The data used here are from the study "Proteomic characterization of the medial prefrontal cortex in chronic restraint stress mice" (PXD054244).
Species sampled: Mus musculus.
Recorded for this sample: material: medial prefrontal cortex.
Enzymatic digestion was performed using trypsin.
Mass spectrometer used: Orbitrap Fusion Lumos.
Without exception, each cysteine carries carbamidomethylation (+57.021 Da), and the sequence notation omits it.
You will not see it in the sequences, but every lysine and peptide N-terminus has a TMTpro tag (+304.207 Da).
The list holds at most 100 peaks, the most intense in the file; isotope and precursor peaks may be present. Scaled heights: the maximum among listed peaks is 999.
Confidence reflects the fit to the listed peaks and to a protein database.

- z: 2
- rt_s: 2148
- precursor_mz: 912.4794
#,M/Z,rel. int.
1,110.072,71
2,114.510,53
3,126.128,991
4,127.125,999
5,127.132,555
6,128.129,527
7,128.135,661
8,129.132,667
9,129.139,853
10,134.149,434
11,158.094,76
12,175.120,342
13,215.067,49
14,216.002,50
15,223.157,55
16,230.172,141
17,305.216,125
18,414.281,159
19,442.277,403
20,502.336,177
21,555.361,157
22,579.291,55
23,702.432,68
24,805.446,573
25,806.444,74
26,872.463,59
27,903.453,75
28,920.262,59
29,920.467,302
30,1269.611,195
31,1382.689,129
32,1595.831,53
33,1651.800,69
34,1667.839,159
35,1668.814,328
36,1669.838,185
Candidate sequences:
#1 HIFSDDSSELTIR | 99%
Formula: C73[13C]7H127N19[15N]2O27
Precursor mass error: +3.1 ppm
Share of listed intensity explained: 87%
Bond coverage: 7 of 12
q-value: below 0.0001
Protein: Neural cell adhesion molecule 1 (Ncam1, P13595)
Protein positions: 264-276
Measured neutral mass: 1822.944 Da
Order taken from the database: S4-D5, S7-E9, L10-I12
Peak labels:
immonium H	110.072
reporter ion	126.128
reporter ion	127.125
reporter ion	127.132
reporter ion	128.129
reporter ion	128.135
reporter ion	129.132
reporter ion	129.139
reporter ion	134.149
y1-NH3	158.094
y1	175.120
whole tag	305.216
a1	414.281
b1	442.277
y4	502.336
b2	555.361
b3	702.432
y7	805.446
y7 isotope	806.444
y8-NH3	903.453
y8	920.467
y11	1269.611
y12	1382.689